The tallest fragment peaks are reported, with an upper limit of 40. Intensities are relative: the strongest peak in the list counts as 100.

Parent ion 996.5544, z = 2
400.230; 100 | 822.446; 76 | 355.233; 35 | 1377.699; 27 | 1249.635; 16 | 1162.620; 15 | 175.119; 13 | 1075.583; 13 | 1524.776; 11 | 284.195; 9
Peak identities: 175.119 = y1, 400.230 = y3, 822.446 = y7, 1075.583 = y10, 1162.620 = y11, 1249.635 = y12, 1377.699 = y14, 1524.776 = y15, 284.195 = b3, 355.233 = b4
Peptide call: GLLALFGASSGPVPPLDPQR (high)
Modifications: none; Formula: C91H146N24O26; Calculated mass: 1991.0840 Da; Mass error: +5.1 ppm; Share of listed intensity explained: 100%; Cleavages seen: 10 of 19; Source protein: NADPH:quinone reductase and related Zn-dependent oxidoreductase (RAM_14320, A0A9R0NVE0); Stretches of unproven order: G1-L3, G7-A8, G11-V13, P14-D17, P18-Q19

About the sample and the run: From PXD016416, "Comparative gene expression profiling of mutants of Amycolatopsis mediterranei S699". Organism(s): Amycolatopsis mediterranei S699. Digestion protease: trypsin. The instrument was Q Exactive.